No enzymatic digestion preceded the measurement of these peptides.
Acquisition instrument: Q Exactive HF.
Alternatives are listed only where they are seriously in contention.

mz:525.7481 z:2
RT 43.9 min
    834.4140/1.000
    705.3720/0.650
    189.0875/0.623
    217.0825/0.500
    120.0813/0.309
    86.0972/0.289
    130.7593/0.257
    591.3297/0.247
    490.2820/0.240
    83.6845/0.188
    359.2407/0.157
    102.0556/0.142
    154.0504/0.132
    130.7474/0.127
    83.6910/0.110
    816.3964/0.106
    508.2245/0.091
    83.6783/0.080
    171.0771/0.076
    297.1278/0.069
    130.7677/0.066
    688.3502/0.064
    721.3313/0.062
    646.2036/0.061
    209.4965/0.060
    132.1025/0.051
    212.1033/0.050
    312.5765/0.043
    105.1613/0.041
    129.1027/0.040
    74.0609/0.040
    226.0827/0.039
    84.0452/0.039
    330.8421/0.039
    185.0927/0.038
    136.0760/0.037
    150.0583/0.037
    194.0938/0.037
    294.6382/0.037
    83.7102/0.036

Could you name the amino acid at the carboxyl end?
Leucine or isoleucine [L/I].

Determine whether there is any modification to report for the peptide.
No.

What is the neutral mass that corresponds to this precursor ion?
Multiplying (m/z − 1.00728) by 2 gives a neutral mass of 1049.482 Da.

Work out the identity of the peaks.
- 74.0609: Imm-T
- 84.0452: Imm-E-H2O
- 86.0972: Imm-L/I
- 102.0556: Imm-E
- 132.1025: y1
- 189.0875: a2
- 217.0825: b2
- 359.2407: y3
- 490.2820: y4
- 591.3297: y5
- 688.3502: y6-NH3
- 705.3720: y6
- 834.4140: y7

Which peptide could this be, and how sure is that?
SEENTMRAL
Certainty: 0.99

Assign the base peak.
The ion observed at m/z 834.4140 is y7. It represents the last 7 residues (ENTMRAL), charge 1+.

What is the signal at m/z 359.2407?
The annotation at m/z 359.2407 is y3, which stands for the last 3 residues (RAL), charge 1+.

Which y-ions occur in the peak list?
y1, y3, y4, y5, y6 and y7.

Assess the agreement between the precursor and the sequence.
Error +0.5 ppm vs. calculated m/z 525.7479.